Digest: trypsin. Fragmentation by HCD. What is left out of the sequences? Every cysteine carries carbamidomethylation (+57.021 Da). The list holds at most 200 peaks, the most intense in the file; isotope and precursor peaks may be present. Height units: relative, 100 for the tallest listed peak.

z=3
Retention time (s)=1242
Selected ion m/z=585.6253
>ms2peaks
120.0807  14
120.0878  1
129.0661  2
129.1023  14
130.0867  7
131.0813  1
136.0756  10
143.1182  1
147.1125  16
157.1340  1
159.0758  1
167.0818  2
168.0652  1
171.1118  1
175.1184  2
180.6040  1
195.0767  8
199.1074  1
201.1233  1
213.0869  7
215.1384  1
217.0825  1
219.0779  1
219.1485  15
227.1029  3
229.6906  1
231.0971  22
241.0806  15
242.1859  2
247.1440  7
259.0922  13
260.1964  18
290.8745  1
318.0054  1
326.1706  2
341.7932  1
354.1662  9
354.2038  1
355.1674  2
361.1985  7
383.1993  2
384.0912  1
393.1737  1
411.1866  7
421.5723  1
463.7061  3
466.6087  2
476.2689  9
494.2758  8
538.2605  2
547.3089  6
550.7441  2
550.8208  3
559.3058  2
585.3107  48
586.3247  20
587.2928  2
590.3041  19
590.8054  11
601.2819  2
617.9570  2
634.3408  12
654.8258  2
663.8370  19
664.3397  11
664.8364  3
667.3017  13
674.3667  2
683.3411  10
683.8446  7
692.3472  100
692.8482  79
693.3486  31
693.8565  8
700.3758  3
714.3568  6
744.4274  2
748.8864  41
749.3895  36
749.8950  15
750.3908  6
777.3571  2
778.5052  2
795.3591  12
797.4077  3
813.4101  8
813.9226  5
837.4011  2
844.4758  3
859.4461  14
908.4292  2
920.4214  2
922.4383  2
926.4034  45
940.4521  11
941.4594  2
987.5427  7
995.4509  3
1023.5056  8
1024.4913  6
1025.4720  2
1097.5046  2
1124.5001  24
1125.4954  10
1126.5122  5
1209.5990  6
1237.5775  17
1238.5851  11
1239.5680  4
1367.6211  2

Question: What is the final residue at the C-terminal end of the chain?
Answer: Lysine [K].

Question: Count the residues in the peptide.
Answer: Number of residues: 15.

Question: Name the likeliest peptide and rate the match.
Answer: EELGFRPEYSASQ(deam)LK, 99%

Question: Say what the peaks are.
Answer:
  692.3472 y12²⁺
  692.8482 y12²⁺ isotope
  748.8864 y13²⁺
  749.3895 y13²⁺ isotope
  693.3486 y12²⁺ 2nd isotope
  231.0971 a2
  590.3041 y10²⁺
  663.8370 y11²⁺
  260.1964 y2
  147.1125 y1
  241.0806 b2-H2O
  749.8950 y13²⁺ 2nd isotope
  120.0807 imm(F)
  129.1023 y1-H2O
  259.0922 b2
  634.3408 y6
  940.4521 b8-H2O
  590.8054 y10²⁺ isotope
  664.3397 y11²⁺ isotope
  683.3411 y12-H2O²⁺
  136.0756 imm(Y)
  354.1662 b3-H2O
  476.2689 y4
  813.4101 y14²⁺
  1023.5056 y9
  693.8565 y12²⁺ 3rd isotope
  361.1985 int GFR
  683.8446 y12-H2O²⁺ isotope
  411.1866 b4-H2O
  130.0867 y1-NH3
  547.3089 y5
  714.3568 b6-H2O
  750.3908 y13²⁺ 3rd isotope
  797.4077 y7
  664.8364 y11²⁺ 2nd isotope
  227.1029 int PE
  355.1674 b3-H2O isotope
  242.1859 y2-H2O
  908.4292 y8-H2O
  941.4594 b8-H2O isotope
  654.8258 y11-H2O²⁺
  171.1118 int LG
  217.0825 int SQ(deam)
  143.1182 int LG-CO
  199.1074 int PE-CO
  159.0758 int SA
  131.0813 int SA-CO

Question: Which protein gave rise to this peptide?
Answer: Poly [ADP-ribose] polymerase 1 (PARP1, P09874), residues 168 to 182.

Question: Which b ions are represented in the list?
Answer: b2.

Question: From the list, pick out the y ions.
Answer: y1, y2, y4, y5, y6, y7, y9, y10, y11, y12, y13 and y14.